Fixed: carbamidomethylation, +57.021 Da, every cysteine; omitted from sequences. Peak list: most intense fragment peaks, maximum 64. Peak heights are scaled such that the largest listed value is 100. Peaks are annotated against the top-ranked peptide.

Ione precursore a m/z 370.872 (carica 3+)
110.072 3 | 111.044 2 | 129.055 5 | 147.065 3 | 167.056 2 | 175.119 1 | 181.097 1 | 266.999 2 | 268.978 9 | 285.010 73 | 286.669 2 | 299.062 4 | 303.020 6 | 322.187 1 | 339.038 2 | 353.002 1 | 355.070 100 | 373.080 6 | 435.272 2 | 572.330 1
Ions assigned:
mz,ion
175.119,y1 +R
322.187,y2 +F
435.272,y3 +L
572.330,y4 +H
286.669,y4++
110.072,immonium H
Candidate: QPAELHLFR [probable, 90%]
Modified residues: none
Molecular formula: C51H79N15O13
Taxon: Mus musculus
Precursor neutral mass: 1109.594 Da
Residues whose order the peaks leave open: Q1-L5

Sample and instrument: The sample comes from Mus musculus. The study asks how the Parkinson's disease gene PLA2G6 maintains ER-mitochondria contacts. To find its binding partners, PLA2G6 was immunoprecipitated from mouse N2a neuroblastoma cell lysates, with an IgG pull-down as negative control, and the bound proteins were identified by LC-MS/MS. Experimental condition: strain: N2a; material: cell lysate; treatment: PLA2G6 antibody pull-down; medium: DMEM with 10% fetal bovine serum; extract: co-immunoprecipitation, in-gel trypsin digest. The peptides result from digestion with trypsin. Mass spectrometer Q Exactive, fragmentation HCD.